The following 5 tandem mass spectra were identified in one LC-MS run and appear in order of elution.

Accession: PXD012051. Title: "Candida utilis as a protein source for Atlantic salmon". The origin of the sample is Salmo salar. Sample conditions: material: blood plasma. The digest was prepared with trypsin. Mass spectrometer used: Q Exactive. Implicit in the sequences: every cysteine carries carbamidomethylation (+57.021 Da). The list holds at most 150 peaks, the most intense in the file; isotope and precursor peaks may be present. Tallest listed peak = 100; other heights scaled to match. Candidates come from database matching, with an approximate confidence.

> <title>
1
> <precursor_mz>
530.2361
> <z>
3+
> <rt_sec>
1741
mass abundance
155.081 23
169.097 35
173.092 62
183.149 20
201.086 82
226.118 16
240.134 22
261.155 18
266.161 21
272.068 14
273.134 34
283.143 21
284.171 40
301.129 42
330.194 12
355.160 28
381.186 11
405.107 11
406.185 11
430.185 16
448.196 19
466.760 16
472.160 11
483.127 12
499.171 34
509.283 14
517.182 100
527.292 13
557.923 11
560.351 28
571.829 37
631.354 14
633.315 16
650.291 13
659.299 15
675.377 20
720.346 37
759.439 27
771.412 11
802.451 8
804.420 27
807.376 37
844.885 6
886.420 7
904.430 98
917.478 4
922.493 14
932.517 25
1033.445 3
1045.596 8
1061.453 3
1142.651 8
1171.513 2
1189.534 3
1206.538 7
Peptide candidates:
#1 QCNNPAPSSGGIACR	0.90
Modified residues: only the fixed ones; Calculated mass: 1587.6882 Da; Mass error: -1.1 ppm
Peak assignments: 272.068 is b2-NH3; 406.185 is y3; 499.171 is b4-H2O; 517.182 is b4; 633.315 is y6; 720.346 is y7; 807.376 is y8; 886.420 is y9-H2O; 904.430 is y9
Further peaks fit a co-eluting peptide: FYHPLKEDGSLKR, 3+, precursor 530.62. Ions: 448.196 is b3; 560.351 is y5; 675.377 is y6; 804.420 is y7; 932.517 is y8; 1045.596 is y9; 1142.651 is y10

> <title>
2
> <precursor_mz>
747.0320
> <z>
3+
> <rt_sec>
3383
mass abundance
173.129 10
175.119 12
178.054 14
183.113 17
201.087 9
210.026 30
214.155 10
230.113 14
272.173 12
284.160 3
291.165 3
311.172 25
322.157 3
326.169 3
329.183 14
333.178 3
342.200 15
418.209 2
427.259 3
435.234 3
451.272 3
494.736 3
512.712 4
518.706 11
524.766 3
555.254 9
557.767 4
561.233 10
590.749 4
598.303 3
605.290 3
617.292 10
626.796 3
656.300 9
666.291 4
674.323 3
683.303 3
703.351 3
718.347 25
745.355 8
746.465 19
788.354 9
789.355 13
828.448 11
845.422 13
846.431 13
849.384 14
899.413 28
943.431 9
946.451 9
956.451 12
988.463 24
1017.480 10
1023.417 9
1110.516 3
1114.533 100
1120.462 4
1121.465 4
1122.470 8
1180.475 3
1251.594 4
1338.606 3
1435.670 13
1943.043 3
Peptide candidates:
#1 VTQITSSSPSHPANSFYYPR	0.99
Modified residues: none; Calculated mass: 2238.0705 Da; Mass error: +1.6 ppm
Peak assignments: 173.129 is a2; 175.119 is y1; 183.113 is b2-H2O; 230.113 is TQ internal; 272.173 is y2; 311.172 is b3-H2O; 329.183 is b3; 418.209 is y3-NH3; 435.234 is y3; 557.767 is y9²⁺; 561.233 is SFYY internal; 598.303 is y4; 617.292 is y10-H2O²⁺; 718.347 is y12²⁺; 745.355 is y5; 899.413 is y16²⁺; 946.451 is y7; 1017.480 is y8; 1114.533 is y9; 1251.594 is y10; 1338.606 is y11; 1435.670 is y12

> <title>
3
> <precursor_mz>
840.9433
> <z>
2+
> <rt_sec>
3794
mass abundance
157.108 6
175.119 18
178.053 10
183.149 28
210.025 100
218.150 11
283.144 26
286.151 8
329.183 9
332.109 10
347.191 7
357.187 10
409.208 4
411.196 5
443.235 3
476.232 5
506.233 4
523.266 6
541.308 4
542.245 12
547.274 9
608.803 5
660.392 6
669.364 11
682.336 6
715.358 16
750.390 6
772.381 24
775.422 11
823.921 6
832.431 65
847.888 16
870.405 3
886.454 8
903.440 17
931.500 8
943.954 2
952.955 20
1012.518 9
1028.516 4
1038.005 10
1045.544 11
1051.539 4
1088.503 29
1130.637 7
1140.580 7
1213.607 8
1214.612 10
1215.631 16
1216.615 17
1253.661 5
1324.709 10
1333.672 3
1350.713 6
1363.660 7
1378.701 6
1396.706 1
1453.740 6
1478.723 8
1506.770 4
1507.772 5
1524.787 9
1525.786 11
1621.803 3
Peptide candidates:
#1 RAEALQYVNLGYQR	0.99
Modified residues: none; Calculated mass: 1679.8744 Da; Mass error: -1.4 ppm
Peak assignments: 157.108 is y1-H2O; 175.119 is y1; 286.151 is y2-NH3; 357.187 is b3; 411.196 is b4-NH3; 506.233 is y4-NH3; 523.266 is y4; 541.308 is b5; 669.364 is b6; 750.390 is y6; 832.431 is b7; 931.500 is b8; 1012.518 is y8; 1028.516 is b9-NH3; 1045.544 is b9; 1140.580 is y9; 1215.631 is b11; 1253.661 is y10; 1324.709 is y11; 1350.713 is a12; 1378.701 is b12; 1453.740 is y12; 1506.770 is b13; 1507.772 is y13-NH3; 1524.787 is y13; 1525.786 is y13 isotope

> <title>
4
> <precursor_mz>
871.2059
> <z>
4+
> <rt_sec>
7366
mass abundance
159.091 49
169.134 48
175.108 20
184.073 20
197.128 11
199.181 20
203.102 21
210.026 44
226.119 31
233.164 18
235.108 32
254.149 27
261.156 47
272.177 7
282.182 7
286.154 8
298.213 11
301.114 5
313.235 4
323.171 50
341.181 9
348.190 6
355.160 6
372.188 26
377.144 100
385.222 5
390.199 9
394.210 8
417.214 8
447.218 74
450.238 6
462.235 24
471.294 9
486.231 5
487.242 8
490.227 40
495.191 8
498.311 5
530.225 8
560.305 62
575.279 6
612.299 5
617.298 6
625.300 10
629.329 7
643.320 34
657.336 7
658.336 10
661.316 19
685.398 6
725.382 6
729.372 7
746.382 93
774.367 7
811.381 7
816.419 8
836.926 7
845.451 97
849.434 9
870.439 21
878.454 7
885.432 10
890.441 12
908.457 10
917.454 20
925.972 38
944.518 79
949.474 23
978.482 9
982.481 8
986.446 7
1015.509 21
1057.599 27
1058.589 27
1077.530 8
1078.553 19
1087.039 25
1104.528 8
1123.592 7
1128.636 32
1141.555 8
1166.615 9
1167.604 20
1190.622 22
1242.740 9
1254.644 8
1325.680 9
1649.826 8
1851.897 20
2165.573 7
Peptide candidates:
#1 TTSSGNILQLSHPLNSEAPVGSYAIVVWIGENK	0.90
Modified residues: none; Calculated mass: 3480.7889 Da; Mass error: +1.6 ppm
Peak assignments: 159.091 is imm(W); 169.134 is PV-CO internal; 175.108 is a2; 197.128 is PV internal; 203.102 is b2; 235.108 is YA internal; 254.149 is PVG internal; 261.156 is y2; 286.154 is VW internal; 301.114 is GEN internal; 341.181 is PVGS internal; 348.190 is YAI internal; 372.188 is y3-H2O; 385.222 is VVW internal; 390.199 is y3; 447.218 is y4; 486.231 is WIGE internal; 530.225 is b6-H2O; 560.305 is y5; 575.279 is PVGSYA internal; 612.299 is PLNSEA internal; 661.316 is b7; 725.382 is b14²⁺; 746.382 is y6; 845.451 is y7; 885.432 is b9-NH3; 890.441 is b17²⁺; 917.454 is b18-NH3²⁺; 925.972 is b18²⁺; 944.518 is y8; 1015.509 is b20-NH3²⁺; 1057.599 is y9; 1087.039 is b22-H2O²⁺; 1128.636 is y10; 1190.622 is y22²⁺

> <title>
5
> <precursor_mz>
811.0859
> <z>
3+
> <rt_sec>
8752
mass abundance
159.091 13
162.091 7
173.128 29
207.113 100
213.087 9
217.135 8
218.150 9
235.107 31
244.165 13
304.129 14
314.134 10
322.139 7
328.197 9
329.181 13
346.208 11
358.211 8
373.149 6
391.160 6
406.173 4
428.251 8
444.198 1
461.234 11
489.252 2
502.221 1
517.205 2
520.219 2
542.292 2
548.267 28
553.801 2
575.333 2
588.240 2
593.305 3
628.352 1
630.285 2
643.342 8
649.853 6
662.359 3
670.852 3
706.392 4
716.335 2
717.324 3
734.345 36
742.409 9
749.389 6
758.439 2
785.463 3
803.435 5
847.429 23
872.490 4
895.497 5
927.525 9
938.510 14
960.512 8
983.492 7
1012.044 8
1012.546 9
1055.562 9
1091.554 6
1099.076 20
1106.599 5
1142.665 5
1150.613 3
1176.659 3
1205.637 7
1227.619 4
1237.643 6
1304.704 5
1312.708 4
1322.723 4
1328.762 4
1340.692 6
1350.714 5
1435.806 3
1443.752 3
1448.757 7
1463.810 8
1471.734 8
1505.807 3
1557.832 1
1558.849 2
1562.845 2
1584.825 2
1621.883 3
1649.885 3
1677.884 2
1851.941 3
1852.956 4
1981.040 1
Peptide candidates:
#1 SFSSFSALRPFLMILWSDQAK	0.99
Modified residues: none; Calculated mass: 2430.2406 Da; Mass error: -1.9 ppm
Peak assignments: 159.091 is imm(W); 207.113 is a2; 218.150 is y2; 235.107 is b2; 304.129 is b3-H2O; 322.139 is b3; 328.197 is y3-H2O; 329.181 is y3-NH3; 346.208 is y3; 358.211 is PFL internal; 391.160 is b4-H2O; 461.234 is y4; 489.252 is PFLM internal; 517.205 is WSDQ internal; 548.267 is y5; 670.852 is b12²⁺; 716.335 is y6-H2O; 717.324 is y6-NH3; 734.345 is y6; 847.429 is y7; 938.510 is y16²⁺; 960.512 is y8; 983.492 is b9; 1012.044 is y17²⁺; 1012.546 is y17²⁺ isotope; 1055.562 is y18²⁺; 1091.554 is y9; 1099.076 is y19²⁺; 1227.619 is b11; 1312.708 is a12; 1340.692 is b12; 1443.752 is a13; 1448.757 is y12; 1471.734 is b13; 1584.825 is b14